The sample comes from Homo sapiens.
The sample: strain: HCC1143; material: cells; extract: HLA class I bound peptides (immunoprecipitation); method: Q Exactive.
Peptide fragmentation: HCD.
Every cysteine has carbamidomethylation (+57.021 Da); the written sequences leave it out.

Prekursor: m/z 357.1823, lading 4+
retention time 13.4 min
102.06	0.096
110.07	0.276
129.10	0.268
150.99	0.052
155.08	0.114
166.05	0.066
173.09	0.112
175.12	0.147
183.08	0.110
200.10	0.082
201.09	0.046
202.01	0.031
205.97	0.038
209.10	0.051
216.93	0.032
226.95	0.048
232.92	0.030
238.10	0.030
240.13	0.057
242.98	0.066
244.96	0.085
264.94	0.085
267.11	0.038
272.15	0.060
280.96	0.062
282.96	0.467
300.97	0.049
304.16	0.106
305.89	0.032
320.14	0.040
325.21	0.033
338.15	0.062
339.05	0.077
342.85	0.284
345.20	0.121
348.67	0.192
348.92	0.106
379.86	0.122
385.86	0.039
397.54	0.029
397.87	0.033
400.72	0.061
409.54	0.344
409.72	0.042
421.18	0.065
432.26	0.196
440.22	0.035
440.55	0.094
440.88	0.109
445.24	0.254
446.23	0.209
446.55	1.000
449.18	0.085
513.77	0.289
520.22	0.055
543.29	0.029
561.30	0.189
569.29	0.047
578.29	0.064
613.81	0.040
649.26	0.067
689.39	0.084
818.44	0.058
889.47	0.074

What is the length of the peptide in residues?
Number of residues: 12.

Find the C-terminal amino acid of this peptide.
Residue: arginine (R).

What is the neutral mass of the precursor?
The calculation (m/z − 1.00728) × 4 returns 1424.700 Da.

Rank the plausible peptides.
- AQAEHAEKEKER	99%

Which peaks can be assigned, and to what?
y1 = 175.12; y2 = 304.16; y3 = 432.26; y4 = 561.30; y5 = 689.39; y5++ = 345.20; y6 = 818.44; y6++ = 409.72; y7 = 889.47; y7++ = 445.24; y8++ = 513.77; y8+++ = 342.85; y9++ = 578.29; y9+++ = 385.86; y10++ = 613.81; y10+++ = 409.54; b2 = 200.10; y4-H2O = 543.29; y4-H2O++ = 272.15; y6-H2O++ = 400.72; y9-H2O++ = 569.29; b2-NH3 = 183.08; b5-NH3 = 520.22; int AE-CO = 173.09; int AE = 201.09; int HA = 209.10; int EH = 267.11; int AEH-H2O = 320.14; int AEH = 338.15; imm E = 102.06; imm H = 110.07